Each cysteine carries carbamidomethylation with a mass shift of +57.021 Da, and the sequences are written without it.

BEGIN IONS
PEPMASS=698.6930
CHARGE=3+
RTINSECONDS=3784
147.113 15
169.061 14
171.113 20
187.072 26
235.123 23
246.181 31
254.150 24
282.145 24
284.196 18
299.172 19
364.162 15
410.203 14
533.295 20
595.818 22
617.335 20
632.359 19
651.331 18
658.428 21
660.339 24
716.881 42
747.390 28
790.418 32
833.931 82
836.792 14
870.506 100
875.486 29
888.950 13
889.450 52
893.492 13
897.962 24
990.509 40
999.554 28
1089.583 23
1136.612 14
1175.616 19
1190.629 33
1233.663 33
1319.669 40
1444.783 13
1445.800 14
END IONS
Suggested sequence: EGLQSFIETVDKDVTGEVK (secure)
PTMs: none | Molecular formula: C91H148N22O34 | Calculated monoisotopic mass: 2093.0528 Da | Mass error: +2.1 ppm | Intensity explained: 66% | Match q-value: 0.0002 | Neutral mass: 2093.057 Da | Order not fixed by the main ion series: E1-G2, T15-E17
Fragment assignments: y1 147.113, b2-H2O 169.061, int GL 171.113, b2 187.072, y2 246.181, b3-H2O 282.145, int GLQ 299.172, b4-H2O 410.203, y5 533.295, y11++ 595.818, y6 632.359, y12-H2O++ 651.331, y12++ 660.339, y13++ 716.881, y7 747.390, y14++ 790.418, y15++ 833.931, y8 875.486, y16-H2O++ 888.950, y16-NH3++ 889.450, y16++ 897.962, y9 990.509, y10 1089.583, y11 1190.629, y12 1319.669

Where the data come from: Organisms in this study: Anaerostipes caccae and Pseudoramibacter alactolyticus. Conditions of this sample: material: cells; time: mid-exponential phase. Peptides were produced with trypsin as the protease. Which instrument and fragmentation? Q Exactive and HCD.